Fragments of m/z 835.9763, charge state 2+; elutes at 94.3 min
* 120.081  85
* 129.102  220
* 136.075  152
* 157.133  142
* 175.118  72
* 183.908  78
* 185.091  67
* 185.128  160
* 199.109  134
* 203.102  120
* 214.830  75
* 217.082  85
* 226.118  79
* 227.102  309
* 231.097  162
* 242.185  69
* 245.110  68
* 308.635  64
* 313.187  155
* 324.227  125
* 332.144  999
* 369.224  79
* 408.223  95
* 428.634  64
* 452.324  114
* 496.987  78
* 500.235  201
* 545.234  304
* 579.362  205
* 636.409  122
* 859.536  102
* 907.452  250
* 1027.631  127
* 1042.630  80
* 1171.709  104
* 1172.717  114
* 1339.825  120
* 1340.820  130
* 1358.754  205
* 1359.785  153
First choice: ALQPLLKPPAAAPAPES, highly likely, 90%
Elemental formula: C77H127N19O22; Calculated mass: 1669.9403 Da; Explained intensity: 61%; Bond coverage: 6 of 16; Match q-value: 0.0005; Residues whose order the peaks leave open: A1-L2, P4-L6, P8-A12, P13-A14, P15-S17
Ion assignments:
* 120.081  85 = ?
* 129.102  220 = ?
* 136.075  152 = ?
* 157.133  142 = a2
* 175.118  72 = ?
* 183.908  78 = ?
* 185.091  67 = ?
* 185.128  160 = b2
* 199.109  134 = internal PE-CO
* 203.102  120 = ?
* 214.830  75 = ?
* 217.082  85 = y2-H2O
* 226.118  79 = internal QP
* 227.102  309 = internal PE
* 231.097  162 = ?
* 242.185  69 = internal LK
* 245.110  68 = ?
* 308.635  64 = ?
* 313.187  155 = b3
* 324.227  125 = internal PLL
* 332.144  999 = y3
* 369.224  79 = ?
* 408.223  95 = internal PPAAA
* 428.634  64 = ?
* 452.324  114 = internal PLLK
* 496.987  78 = ?
* 500.235  201 = y5
* 545.234  304 = ?
* 579.362  205 = ?
* 636.409  122 = b6
* 859.536  102 = ?
* 907.452  250 = y10
* 1027.631  127 = ?
* 1042.630  80 = ?
* 1171.709  104 = b12
* 1172.717  114 = b12 iso1
* 1339.825  120 = b14
* 1340.820  130 = b14 iso1
* 1358.754  205 = y14
* 1359.785  153 = ?

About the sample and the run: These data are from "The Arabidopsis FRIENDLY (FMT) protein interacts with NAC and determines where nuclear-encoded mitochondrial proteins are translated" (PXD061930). The sample material stems from Arabidopsis thaliana. Sample details: material: seedlings; time: 8 days growth, 6 h biotin labelling; medium: liquid medium; extract: streptavidin-purified biotinylated proteins, on-bead trypsin digest. Protease for the digest: trypsin. The instrument used was Q Exactive Plus.